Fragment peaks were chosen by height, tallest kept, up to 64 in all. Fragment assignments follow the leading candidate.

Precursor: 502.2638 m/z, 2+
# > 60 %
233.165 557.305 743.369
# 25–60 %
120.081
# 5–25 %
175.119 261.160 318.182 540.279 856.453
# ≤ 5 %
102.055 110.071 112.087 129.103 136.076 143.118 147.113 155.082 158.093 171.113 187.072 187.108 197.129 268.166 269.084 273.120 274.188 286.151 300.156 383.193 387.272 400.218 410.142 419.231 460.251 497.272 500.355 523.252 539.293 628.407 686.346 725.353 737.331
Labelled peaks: {"imm. E": 102.055, "imm. R-NH3": 112.087, "imm. F": 120.081, "internal IG-CO": 143.118, "internal PG": 155.082, "y1-NH3": 158.093, "internal IG": 171.113, "y1": 175.119, "internal GE": 187.072, "a2": 233.165, "b2": 261.160, "internal PGL": 268.166, "y2-NH3": 273.120, "internal IGE": 300.156, "b3": 318.182, "internal PGLD": 383.193, "y4": 460.251, "y5-H2O": 539.293, "y5-NH3": 540.279, "y5": 557.305, "y6": 686.346, "y7-H2O": 725.353, "y7": 743.369, "y8": 856.453}
What it could be:
- FIGEPGLDR | very high
Theoretical neutral mass: 1002.5134 Da
Precursor error: -0.4 ppm
Bonds covered: 6 of 8
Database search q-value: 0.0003
Protein match: Heat shock protein, putative (Tb10.389.0880, Q388X2)
Position in protein: 47-55
Species: Trypanosoma brucei
Precursor neutral mass: 1002.513 Da
Stretches of unproven order: G6-D8

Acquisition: Organism: Trypanosoma brucei. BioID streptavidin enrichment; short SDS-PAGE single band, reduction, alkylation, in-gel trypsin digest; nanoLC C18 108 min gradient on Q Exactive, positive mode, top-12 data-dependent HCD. Sample conditions: material: cells; time: bloodstream form. Protease for the digest: trypsin. Mass spectrometer: Q Exactive. Fragment m/z values are singly charged equivalents where a charge could be assigned, and as recorded otherwise.